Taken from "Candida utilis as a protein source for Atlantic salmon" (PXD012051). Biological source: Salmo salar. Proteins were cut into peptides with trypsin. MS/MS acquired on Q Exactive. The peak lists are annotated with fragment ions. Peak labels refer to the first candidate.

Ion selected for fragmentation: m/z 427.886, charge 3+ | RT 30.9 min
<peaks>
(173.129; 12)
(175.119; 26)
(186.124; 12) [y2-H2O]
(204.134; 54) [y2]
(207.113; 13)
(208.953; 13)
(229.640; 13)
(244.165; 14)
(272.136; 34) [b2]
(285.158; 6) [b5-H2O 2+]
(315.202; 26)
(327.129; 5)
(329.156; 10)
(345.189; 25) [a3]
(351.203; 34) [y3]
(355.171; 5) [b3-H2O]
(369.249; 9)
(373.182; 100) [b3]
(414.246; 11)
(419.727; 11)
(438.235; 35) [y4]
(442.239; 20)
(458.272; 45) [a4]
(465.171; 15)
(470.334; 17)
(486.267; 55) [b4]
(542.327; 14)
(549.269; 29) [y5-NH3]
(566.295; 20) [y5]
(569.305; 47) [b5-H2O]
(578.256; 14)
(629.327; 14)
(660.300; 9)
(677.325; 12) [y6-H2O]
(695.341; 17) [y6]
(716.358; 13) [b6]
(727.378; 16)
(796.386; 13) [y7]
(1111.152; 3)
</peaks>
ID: RDTITEQSFGK
Confidence: near certain, 99%
Formula: C54H88N16O20; Calculated monoisotopic mass: 1280.6361 Da; Bonds covered: 8 of 10; Protein: Sex hormone-binding globulin (shbg, A0A1S3N6W1); Taxon: Salmo salar; Precursor neutral mass: 1280.636 Da; Stretches of unproven order: R1-D2, G10-K11